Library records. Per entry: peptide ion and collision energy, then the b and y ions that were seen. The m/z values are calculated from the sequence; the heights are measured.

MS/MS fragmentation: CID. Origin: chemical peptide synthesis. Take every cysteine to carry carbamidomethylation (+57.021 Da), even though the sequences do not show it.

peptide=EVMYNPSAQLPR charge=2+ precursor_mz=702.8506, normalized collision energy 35
229.118	2 (b2)
272.172	13 (y2)
360.159	6 (b3)
385.256	14 (y3)
441.743	3 (y8++)
513.314	9 (y4)
523.222	10 (b4)
523.275	10 (y9++)
584.352	5 (y5)
588.795	29 (y10++)
637.265	22 (b5)
638.329	9 (y11++)
671.383	8 (y6)
734.318	1 (b6)
768.436	100 (y7)
821.350	1 (b7)
882.479	41 (y8)
892.387	2 (b8)
1020.445	5 (b9)
1045.542	17 (y9)
1133.530	9 (b10)
1176.583	6 (y10)
1230.582	1 (b11)
1275.651	1 (y11)

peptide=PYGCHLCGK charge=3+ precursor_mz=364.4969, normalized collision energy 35
147.113	12 (y1)
204.134	5 (y2)
239.128	2 (y4++)
261.123	11 (b2)
307.658	18 (y5++)
308.121	18 (b5++)
318.145	4 (b3)
387.673	6 (y6++)
416.184	58 (y7++)
444.678	46 (b7++)
473.189	11 (b8++)
477.249	18 (y4)
478.175	11 (b4)
497.715	100 (y8++)
614.308	5 (y5)
615.234	7 (b5)
728.318	1 (b6)
774.339	1 (y6)
831.360	1 (y7)
994.423	1 (y8)

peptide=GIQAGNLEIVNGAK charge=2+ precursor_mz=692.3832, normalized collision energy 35
218.150	1 (y2)
275.171	11 (y3)
299.171	32 (b3)
365.708	1 (y7++)
370.208	26 (b4)
389.214	49 (y4)
422.250	1 (y8++)
427.230	12 (b5)
479.272	8 (y9++)
488.283	52 (y5)
541.273	11 (b6)
543.301	1 (y11++)
601.367	51 (y6)
607.330	77 (y12++)
654.357	30 (b7)
730.409	94 (y7)
783.400	13 (b8)
843.493	52 (y8)
896.484	23 (b9)
957.536	37 (y9)
995.552	34 (b10)
1014.558	100 (y10)
1085.595	81 (y11)
1109.595	12 (b11)
1166.616	2 (b12)
1213.654	5 (y12)
1237.654	10 (b13)
1326.738	1 (y13)

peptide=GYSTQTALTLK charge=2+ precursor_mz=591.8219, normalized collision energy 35
221.092	20 (b2)
260.197	13 (y2)
308.124	14 (b3)
361.245	78 (y3)
387.740	3 (y7++)
409.172	4 (b4)
438.263	4 (y8++)
474.329	42 (y4)
481.779	41 (y9++)
537.230	22 (b5)
545.366	31 (y5)
563.311	4 (y10++)
638.278	10 (b6)
646.413	70 (y6)
709.315	18 (b7)
774.472	45 (y7)
822.399	50 (b8)
875.520	42 (y8)
923.447	15 (b9)
962.552	100 (y9)
1036.531	18 (b10)

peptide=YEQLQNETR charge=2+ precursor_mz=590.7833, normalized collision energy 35
175.119	1 (y1)
276.167	7 (y2)
293.113	49 (b2)
324.159	1 (y5++)
380.701	1 (y6++)
405.209	14 (y3)
421.172	51 (b3)
444.730	43 (y7++)
509.252	6 (y8++)
519.252	63 (y4)
534.256	46 (b4)
647.311	79 (y5)
662.314	38 (b5)
760.395	79 (y6)
776.357	13 (b6)
888.453	100 (y7)
905.400	2 (b7)
1006.448	1 (b8)
1017.496	3 (y8)

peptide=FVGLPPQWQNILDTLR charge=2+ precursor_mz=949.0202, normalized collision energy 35
288.203	1 (y2)
304.166	2 (b3)
389.251	5 (y3)
417.250	3 (b4)
504.278	2 (y4)
514.302	1 (b5)
579.817	1 (y9++)
611.355	1 (b6)
617.362	1 (y5)
730.446	1 (y6)
739.414	1 (b7)
740.899	100 (y12++)
797.441	3 (y13++)
825.952	6 (y14++)
844.489	4 (y7)
875.486	1 (y15++)
925.493	1 (b8)
972.547	2 (y8)
1053.552	1 (b9)
1158.627	2 (y9)
1167.595	1 (b10)
1280.679	1 (b11)
1286.685	1 (y10)
1383.738	2 (y11)
1393.763	1 (b12)
1480.791	20 (y12)
1508.790	1 (b13)
1593.875	1 (y13)
1609.837	1 (b14)
1650.896	1 (y14)
1722.921	1 (b15)